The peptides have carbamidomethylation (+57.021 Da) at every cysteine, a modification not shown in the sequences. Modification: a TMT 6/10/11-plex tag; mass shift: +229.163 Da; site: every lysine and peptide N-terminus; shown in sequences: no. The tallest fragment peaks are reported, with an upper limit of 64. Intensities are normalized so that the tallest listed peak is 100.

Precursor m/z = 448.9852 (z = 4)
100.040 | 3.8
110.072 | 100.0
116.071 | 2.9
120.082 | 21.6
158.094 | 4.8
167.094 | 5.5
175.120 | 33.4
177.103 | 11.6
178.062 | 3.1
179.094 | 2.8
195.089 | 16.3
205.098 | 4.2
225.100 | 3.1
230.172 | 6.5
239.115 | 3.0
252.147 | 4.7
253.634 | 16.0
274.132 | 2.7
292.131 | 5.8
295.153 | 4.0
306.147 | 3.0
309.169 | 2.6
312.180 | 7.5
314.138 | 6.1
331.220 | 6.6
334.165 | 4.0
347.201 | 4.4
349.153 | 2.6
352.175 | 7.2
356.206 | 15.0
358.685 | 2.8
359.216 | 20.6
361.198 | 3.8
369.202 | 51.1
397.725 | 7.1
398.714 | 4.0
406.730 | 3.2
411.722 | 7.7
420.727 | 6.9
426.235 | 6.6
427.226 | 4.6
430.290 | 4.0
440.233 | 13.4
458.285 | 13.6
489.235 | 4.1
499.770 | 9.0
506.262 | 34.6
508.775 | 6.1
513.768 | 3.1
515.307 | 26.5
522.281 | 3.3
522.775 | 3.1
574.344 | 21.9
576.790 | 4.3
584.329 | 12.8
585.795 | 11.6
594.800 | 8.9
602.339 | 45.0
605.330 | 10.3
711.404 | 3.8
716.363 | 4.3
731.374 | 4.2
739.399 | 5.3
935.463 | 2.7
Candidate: none found

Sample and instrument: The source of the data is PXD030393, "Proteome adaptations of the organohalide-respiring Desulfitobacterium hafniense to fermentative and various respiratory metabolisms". Sample origin: Desulfitobacterium hafniense DCB-2. Sample conditions: strain: DCB-2; material: cells; extract: OFF-Gel peptide fraction; fraction: 10. Cleaved with trypsin. Mass spectrometer Orbitrap Fusion Lumos, fragmentation HCD.